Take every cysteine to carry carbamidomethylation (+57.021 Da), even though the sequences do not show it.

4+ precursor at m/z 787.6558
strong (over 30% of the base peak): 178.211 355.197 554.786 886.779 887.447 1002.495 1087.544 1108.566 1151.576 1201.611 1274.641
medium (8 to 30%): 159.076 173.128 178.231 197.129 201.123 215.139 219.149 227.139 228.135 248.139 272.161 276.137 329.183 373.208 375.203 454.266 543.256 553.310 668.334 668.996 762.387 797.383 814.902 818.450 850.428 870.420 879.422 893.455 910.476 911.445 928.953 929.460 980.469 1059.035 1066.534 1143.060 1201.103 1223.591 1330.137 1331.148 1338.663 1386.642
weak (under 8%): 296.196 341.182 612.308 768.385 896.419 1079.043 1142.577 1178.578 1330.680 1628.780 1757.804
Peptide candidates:
1. SALTVQFVQGIFVEK[+114.0429]YDPTIEDSYRK	0.99
Modifications: a diglycine remnant of ubiquitin on K15; Theoretical neutral mass: 3146.5924 Da; Precursor mass error: +0.5 ppm; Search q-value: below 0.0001; Precursor neutral mass: 3146.594 Da; Order not shown by the fragments: S1-A2, P18-T19, S23-K26
Assignments: b2 at 159.076, internal TV-CO at 173.128, internal LT-H2O at 197.129, internal TV at 201.123, internal LT at 215.139, internal VQ at 228.135, internal QF-CO at 248.139, b3 at 272.161, internal QF at 276.137, internal TVQ at 329.183, b4-H2O at 355.197, b4 at 373.208, internal VQF at 375.203, b5-H2O at 454.266, y4 at 553.310, y9^2 at 554.786, y10^2 at 612.308, y5 at 668.334, y6 at 797.383, y12^2 at 814.902, y13-H2O^2 at 870.420, y13^2 at 879.422, y7 at 910.476, y14^2 at 928.953, y14^2 13C at 929.460, y15^2 at 1002.495, y16^2 at 1059.035, y17-NH3^2 at 1079.043, y17^2 at 1087.544, y9 at 1108.566, y18-H2O^2 at 1142.577, y18-NH3^2 at 1143.060, y18^2 at 1151.576, y19^2 at 1201.103, y19^2 13C at 1201.611, y10 at 1223.591, y20^2 at 1274.641, y21-NH3^2 at 1330.137, y21^2 at 1338.663, y11 at 1386.642, y12 at 1628.780

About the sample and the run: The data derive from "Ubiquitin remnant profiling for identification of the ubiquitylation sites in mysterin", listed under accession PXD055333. Derived from Homo sapiens. Experimental condition: strain: HEK293T; material: cells; genotype: mysterin wild type overexpression; extract: K-ε-GG ubiquitin remnant peptide enrichment. enzyme=trypsin. Spectra were recorded on Orbitrap Fusion Lumos using HCD fragmentation.